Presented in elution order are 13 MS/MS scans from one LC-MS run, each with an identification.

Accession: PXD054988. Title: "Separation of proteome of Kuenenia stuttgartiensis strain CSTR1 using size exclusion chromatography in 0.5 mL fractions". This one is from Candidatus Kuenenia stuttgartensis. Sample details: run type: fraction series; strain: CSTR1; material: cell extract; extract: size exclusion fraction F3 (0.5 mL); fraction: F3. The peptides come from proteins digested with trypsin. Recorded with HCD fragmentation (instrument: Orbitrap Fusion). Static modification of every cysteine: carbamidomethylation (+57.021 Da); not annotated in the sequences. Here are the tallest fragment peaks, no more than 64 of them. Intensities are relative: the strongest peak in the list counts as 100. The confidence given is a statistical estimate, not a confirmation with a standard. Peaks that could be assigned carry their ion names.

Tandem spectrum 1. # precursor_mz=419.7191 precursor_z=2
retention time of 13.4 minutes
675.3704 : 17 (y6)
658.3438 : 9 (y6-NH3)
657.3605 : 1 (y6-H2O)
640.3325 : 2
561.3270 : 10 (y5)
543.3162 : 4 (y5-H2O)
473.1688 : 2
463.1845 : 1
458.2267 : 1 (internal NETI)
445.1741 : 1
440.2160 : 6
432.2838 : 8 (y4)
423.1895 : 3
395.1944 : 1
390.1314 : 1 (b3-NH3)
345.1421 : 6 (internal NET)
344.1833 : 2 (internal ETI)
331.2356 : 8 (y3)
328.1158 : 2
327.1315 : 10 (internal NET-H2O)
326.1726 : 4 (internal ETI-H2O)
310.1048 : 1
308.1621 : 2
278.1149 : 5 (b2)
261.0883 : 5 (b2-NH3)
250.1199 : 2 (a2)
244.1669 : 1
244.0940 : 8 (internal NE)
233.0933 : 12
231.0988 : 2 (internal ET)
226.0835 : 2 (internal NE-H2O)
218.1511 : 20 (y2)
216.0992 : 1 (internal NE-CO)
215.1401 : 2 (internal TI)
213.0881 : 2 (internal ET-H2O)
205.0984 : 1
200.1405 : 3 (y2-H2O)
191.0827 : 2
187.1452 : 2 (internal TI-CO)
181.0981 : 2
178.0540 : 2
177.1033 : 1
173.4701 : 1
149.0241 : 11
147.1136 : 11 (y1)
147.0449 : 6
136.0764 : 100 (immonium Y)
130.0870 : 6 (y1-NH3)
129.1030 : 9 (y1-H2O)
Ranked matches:
  YNETIAK	confident, 99%
Precursor error: +0.5 ppm
Protein match: DNA-directed RNA polymerase subunit beta (rpoB, Q1Q128)
Precursor neutral mass: 837.424 Da

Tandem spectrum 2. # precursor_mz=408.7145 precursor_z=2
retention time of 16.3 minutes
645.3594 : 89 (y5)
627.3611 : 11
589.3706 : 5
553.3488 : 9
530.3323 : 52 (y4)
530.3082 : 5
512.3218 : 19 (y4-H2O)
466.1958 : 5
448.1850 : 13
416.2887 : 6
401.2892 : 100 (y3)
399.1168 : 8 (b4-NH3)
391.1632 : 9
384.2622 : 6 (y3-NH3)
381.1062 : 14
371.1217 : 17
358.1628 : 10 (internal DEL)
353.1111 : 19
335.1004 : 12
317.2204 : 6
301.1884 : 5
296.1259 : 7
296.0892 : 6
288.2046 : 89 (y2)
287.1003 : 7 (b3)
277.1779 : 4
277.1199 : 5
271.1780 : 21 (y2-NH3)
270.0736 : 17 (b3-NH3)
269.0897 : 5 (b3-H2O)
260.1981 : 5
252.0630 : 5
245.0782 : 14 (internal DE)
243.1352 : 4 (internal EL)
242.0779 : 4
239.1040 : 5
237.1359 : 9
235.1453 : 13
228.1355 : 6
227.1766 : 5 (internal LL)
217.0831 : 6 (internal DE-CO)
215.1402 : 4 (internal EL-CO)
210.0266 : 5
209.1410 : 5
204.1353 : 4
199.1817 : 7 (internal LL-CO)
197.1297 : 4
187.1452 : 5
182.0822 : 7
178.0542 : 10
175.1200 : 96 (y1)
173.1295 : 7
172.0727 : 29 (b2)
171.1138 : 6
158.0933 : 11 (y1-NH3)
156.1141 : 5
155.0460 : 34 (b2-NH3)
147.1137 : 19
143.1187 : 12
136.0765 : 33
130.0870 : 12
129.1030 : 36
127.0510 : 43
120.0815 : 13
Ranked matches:
  GNDELLR	confident, 98%
Precursor error: +0.9 ppm
Protein match: Nitrite oxidoreductase subunit A (narG, Q1PZD8)
Precursor neutral mass: 815.414 Da

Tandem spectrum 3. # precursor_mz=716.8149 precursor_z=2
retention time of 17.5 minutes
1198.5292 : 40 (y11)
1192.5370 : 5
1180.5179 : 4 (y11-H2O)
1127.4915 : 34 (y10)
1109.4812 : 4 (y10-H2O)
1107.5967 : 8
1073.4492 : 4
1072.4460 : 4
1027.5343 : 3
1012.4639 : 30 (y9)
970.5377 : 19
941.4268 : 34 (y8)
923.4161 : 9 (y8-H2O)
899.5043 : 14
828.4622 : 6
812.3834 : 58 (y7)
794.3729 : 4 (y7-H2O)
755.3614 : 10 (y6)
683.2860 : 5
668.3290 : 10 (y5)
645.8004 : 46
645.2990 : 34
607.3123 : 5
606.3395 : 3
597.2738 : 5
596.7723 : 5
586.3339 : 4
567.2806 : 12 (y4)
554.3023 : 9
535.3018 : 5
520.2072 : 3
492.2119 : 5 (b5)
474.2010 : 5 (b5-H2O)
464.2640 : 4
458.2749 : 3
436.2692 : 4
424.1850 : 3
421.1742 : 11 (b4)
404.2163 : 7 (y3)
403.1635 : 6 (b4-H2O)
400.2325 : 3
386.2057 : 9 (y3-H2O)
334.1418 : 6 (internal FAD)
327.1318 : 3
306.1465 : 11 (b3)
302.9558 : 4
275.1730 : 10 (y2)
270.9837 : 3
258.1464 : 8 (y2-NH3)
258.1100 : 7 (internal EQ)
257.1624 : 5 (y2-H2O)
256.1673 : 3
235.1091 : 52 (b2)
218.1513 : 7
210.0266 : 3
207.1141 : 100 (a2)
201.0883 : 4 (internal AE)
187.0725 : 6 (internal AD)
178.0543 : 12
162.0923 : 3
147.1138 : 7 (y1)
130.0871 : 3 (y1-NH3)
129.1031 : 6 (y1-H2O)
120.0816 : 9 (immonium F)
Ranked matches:
  SFADAEGSTYEQK	confident, 99%
Precursor error: -0.1 ppm
Precursor neutral mass: 1431.615 Da
Probable co-eluting peptide: LAAAHAALEQPVSR [z=2] - 256.17 is b3; 458.27 is y4; 464.26 is b5; 535.30 is b6; 586.33 is y5; 606.34 is b7; 828.46 is y7; 899.50 is y8; 970.54 is y9; 1107.60 is y10

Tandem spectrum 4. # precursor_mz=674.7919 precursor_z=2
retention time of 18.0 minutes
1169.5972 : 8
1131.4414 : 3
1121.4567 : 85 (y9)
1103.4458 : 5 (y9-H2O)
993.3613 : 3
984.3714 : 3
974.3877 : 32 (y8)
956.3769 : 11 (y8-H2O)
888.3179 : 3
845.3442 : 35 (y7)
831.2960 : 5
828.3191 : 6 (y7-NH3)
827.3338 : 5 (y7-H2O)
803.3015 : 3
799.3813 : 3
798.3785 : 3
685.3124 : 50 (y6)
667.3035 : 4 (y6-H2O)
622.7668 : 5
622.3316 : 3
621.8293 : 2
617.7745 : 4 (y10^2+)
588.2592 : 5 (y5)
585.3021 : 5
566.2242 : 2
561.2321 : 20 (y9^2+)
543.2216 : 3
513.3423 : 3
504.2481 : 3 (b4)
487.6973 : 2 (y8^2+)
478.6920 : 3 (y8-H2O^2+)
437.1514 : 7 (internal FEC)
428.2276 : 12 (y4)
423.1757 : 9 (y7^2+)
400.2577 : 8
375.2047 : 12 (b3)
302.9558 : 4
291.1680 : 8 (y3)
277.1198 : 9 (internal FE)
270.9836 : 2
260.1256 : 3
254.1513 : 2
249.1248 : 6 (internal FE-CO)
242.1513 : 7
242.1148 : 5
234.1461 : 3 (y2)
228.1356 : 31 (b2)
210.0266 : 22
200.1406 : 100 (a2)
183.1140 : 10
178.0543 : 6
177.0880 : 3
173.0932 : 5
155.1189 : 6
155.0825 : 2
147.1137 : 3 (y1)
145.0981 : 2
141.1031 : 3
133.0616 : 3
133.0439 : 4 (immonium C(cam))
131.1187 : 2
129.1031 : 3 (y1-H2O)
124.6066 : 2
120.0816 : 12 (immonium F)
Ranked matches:
  NIFECPCHGSK	confident, 99%
Precursor error: -0.6 ppm
Protein match: Similar to the Rieske Protein II of bc1 complex (qcrB, Q1Q5P2)
Precursor neutral mass: 1347.569 Da

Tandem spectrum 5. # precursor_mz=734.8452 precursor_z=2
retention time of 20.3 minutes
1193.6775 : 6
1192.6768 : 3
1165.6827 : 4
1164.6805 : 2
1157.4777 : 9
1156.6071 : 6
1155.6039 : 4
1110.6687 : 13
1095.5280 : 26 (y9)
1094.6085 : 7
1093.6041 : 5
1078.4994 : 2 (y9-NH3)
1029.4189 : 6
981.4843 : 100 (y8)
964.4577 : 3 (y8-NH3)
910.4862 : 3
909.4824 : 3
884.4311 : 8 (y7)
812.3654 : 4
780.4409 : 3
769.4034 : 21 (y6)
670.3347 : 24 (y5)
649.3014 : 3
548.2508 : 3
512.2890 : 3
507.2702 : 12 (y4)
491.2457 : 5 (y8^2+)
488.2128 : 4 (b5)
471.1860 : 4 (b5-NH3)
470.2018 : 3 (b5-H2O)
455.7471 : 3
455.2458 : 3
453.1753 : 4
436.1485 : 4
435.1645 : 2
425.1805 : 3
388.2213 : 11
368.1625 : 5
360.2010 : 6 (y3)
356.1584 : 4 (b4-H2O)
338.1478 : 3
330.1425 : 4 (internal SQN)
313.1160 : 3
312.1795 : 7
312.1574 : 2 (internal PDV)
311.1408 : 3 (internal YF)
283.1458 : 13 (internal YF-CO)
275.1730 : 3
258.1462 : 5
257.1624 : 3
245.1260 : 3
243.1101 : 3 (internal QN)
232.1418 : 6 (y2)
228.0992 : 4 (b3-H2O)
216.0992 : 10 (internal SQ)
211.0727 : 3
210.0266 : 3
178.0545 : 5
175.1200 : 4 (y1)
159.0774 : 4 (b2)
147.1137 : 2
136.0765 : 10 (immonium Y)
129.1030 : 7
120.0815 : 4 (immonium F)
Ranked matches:
  GTSQNPDVYFQGR	confident, 99%
Precursor error: +1.1 ppm
Protein match: Pyruvate:ferredoxin (Flavodoxin) oxidoreductase (nifJ, Q1Q552)
Precursor neutral mass: 1467.676 Da

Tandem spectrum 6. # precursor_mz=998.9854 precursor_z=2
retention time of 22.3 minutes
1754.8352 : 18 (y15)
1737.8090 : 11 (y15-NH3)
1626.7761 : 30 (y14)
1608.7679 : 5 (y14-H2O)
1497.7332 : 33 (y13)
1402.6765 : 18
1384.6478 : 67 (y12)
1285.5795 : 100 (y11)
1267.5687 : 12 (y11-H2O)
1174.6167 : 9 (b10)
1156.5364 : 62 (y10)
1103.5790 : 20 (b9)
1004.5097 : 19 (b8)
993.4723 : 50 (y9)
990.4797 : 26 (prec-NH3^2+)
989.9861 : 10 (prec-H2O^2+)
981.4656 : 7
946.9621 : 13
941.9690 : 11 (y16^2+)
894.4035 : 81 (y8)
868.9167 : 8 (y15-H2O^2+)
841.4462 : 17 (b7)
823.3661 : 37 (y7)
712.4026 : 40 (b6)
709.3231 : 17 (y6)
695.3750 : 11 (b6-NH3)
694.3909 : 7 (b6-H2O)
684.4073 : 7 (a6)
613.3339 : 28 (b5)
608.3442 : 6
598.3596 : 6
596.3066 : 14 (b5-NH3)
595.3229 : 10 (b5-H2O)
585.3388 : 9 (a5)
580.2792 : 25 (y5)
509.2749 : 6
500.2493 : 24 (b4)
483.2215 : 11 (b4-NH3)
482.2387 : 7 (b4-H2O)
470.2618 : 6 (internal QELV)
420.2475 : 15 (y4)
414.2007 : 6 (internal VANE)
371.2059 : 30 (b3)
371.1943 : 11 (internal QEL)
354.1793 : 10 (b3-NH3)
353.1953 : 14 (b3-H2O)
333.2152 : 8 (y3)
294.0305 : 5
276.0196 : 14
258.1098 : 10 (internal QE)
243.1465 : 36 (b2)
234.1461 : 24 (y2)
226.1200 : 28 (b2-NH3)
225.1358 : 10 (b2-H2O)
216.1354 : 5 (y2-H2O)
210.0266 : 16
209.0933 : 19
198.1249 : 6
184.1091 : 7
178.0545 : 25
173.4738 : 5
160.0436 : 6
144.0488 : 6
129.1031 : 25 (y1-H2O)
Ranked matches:
  NKQELVEYVANECSVSK	confident, 99%
Precursor error: -0.5 ppm
Protein match: DNA-binding protein HU-alpha (hup, Q1Q4Q2)
Precursor neutral mass: 1995.956 Da

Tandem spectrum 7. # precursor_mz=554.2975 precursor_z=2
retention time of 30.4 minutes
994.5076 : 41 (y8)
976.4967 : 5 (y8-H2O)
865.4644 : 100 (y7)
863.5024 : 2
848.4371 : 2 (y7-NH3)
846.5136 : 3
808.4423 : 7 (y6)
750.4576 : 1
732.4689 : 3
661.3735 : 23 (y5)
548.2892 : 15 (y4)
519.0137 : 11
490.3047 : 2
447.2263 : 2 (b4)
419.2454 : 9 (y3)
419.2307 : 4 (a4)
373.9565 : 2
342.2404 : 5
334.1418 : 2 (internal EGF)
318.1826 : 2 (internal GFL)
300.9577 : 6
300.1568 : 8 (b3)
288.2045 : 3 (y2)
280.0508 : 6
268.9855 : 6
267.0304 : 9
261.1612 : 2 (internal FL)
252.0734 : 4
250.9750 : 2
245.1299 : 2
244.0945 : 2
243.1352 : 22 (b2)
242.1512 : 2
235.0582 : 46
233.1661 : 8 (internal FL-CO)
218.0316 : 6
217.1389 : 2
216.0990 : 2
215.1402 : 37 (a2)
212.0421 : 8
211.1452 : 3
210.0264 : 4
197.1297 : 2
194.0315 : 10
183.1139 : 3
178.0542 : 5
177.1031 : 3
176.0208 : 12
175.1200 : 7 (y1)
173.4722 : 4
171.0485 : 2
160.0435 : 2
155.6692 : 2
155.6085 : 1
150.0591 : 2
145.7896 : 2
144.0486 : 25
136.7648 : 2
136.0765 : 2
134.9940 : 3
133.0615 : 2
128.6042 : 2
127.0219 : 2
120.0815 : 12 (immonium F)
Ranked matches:
  IEGFLEMIR	confident, 99%
Precursor error: +0.9 ppm
Precursor neutral mass: 1106.580 Da

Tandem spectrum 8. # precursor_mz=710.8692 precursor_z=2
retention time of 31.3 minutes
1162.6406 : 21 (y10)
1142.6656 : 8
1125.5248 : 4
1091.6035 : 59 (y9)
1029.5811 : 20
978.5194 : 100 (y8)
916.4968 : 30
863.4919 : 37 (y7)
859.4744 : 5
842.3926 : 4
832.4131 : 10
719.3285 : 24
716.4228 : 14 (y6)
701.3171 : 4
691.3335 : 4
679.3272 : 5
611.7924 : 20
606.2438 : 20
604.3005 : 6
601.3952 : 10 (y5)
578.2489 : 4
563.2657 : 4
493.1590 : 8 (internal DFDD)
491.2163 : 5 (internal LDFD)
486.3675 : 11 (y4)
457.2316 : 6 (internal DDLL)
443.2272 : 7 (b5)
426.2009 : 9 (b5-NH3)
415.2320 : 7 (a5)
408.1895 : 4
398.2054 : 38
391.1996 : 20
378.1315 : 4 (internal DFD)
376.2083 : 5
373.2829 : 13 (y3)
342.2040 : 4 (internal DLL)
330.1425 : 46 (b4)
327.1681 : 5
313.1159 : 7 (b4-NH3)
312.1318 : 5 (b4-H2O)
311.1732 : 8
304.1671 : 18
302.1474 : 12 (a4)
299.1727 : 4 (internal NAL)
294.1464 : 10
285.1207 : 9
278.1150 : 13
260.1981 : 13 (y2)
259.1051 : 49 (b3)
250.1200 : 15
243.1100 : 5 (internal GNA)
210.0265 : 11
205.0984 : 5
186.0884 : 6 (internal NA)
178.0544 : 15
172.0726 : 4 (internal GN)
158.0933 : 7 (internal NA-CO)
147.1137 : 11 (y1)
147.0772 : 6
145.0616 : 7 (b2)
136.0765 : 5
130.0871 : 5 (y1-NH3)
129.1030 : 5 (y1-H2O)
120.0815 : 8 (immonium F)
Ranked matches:
  SGNALDFDDLLIK	confident, 99%
Precursor error: -0.5 ppm
Protein match: DNA 3'-5' helicase (pcrA, Q1PY53)
Precursor neutral mass: 1419.724 Da

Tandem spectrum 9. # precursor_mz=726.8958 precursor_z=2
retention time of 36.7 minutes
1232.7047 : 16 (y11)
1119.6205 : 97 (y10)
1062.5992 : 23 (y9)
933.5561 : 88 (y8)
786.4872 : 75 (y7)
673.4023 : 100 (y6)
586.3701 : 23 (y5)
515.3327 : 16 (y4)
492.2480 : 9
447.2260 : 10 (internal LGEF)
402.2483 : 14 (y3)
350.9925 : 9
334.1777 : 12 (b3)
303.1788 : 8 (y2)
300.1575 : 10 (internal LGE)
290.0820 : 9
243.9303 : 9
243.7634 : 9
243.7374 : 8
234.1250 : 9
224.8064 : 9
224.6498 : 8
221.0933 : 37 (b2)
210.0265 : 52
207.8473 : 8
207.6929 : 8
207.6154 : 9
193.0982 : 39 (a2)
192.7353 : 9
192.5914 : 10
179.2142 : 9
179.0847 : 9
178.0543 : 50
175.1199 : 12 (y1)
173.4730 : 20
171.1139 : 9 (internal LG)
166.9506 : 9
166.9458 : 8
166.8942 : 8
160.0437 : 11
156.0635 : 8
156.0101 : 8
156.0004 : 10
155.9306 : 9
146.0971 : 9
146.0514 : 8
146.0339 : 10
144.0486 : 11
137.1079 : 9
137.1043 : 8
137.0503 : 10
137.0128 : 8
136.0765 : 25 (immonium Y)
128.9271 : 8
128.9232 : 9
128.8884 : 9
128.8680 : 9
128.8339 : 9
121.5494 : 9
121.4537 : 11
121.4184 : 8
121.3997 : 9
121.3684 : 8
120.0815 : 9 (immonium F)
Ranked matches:
  GYLGEFISAIVQR	confident, 99%
Precursor error: -0.1 ppm
Precursor neutral mass: 1451.777 Da

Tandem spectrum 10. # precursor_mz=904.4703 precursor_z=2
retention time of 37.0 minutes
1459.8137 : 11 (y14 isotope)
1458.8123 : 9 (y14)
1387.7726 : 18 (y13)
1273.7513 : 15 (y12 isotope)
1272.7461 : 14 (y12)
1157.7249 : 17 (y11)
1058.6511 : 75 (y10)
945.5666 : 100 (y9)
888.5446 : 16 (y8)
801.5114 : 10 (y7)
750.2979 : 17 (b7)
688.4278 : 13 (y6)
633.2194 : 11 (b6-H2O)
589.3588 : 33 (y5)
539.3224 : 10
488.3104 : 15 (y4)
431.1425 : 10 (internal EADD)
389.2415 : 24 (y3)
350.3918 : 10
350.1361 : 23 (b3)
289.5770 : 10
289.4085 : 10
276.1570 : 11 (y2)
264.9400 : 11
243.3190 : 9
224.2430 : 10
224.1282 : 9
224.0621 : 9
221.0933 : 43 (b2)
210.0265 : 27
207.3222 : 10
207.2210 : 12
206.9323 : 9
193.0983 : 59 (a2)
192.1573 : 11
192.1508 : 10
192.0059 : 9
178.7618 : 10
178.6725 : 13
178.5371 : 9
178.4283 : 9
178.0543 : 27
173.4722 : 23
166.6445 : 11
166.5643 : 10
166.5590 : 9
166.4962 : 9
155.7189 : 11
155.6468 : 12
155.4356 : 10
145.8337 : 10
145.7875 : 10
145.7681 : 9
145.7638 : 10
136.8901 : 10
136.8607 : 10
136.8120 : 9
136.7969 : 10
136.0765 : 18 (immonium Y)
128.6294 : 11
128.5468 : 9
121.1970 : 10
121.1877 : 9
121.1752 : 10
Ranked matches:
  GYEADDVIGSLVTVLEK	confident, 99%
Precursor error: +0.5 ppm
Protein match: DNA polymerase I (polA, Q1PUU8)
Precursor neutral mass: 1806.926 Da

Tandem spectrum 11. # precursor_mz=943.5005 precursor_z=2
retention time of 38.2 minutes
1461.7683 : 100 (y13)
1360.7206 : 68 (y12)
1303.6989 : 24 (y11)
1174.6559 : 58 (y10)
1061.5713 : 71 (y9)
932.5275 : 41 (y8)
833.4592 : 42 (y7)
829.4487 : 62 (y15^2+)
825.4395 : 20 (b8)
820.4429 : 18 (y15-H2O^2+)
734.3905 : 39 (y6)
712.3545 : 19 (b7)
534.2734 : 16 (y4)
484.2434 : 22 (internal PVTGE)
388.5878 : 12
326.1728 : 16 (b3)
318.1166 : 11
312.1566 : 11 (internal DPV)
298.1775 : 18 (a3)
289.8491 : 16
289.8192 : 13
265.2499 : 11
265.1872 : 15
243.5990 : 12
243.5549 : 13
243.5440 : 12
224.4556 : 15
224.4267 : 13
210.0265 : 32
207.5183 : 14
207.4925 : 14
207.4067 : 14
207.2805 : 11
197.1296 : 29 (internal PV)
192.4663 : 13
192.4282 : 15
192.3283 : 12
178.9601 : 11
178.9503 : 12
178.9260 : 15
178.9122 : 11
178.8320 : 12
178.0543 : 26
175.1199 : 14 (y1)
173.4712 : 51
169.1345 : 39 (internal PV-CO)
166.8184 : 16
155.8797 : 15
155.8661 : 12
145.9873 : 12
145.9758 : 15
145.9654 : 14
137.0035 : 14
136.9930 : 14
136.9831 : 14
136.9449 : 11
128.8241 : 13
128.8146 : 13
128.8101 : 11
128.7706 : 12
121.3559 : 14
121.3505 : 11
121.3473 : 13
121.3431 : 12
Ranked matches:
  IDPVTGEIEVVSLMIDR	confident, 99%
Precursor error: -0.1 ppm
Protein match: Heptaheme protein (KsCSTR_28150, Q1Q0T8)
Precursor neutral mass: 1884.986 Da

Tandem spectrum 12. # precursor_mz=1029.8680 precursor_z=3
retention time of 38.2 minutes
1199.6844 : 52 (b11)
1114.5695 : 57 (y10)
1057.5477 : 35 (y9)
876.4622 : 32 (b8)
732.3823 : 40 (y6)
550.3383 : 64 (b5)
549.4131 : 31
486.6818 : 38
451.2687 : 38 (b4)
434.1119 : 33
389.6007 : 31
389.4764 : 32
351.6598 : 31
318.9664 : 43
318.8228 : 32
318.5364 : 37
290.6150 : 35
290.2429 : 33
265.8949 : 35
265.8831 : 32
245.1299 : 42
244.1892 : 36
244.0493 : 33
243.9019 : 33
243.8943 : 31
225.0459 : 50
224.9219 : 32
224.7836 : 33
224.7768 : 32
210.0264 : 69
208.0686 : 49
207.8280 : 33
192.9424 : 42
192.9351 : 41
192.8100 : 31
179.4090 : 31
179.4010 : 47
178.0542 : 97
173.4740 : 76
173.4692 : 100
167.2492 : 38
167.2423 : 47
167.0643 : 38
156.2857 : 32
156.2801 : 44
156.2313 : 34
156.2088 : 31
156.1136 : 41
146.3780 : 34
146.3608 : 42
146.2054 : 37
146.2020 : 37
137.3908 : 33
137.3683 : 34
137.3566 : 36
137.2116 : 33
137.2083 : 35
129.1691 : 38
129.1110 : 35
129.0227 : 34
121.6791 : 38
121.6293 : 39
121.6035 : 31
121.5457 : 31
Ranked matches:
  THLVVPNDPIIPFISGDGTGPDIWNASVR	probable, 90%
Precursor error: -0.1 ppm
Protein match: Isocitrate dehydrogenase [NADP] (icdA, Q1Q2X7)
Precursor neutral mass: 3086.582 Da

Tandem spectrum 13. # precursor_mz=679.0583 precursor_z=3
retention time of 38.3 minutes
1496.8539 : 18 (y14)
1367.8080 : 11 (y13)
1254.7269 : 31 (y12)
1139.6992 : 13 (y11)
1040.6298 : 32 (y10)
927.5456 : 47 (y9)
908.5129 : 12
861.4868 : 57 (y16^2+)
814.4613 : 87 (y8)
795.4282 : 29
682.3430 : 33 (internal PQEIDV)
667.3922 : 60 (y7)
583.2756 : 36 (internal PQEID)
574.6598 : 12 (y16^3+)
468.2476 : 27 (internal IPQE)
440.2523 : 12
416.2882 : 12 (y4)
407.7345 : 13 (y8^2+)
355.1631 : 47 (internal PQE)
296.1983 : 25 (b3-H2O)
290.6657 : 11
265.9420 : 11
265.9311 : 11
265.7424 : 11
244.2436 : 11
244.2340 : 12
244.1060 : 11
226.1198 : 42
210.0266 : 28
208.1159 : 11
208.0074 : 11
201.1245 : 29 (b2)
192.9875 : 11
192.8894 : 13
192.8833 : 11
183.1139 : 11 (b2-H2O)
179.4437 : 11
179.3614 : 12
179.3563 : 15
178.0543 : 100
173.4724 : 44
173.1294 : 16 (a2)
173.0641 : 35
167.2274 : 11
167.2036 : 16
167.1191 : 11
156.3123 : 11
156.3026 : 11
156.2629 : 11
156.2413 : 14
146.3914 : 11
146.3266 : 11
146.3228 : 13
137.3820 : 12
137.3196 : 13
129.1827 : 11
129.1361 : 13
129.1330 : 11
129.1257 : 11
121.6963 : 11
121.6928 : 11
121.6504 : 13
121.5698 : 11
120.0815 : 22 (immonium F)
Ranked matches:
  ISIPQEIDVLLFGGHGLVK	confident, 99%
Precursor error: +0.8 ppm
Protein match: Putative undeca heme containing cytochrome c protein (torC, Q1Q0V4)
Precursor neutral mass: 2034.153 Da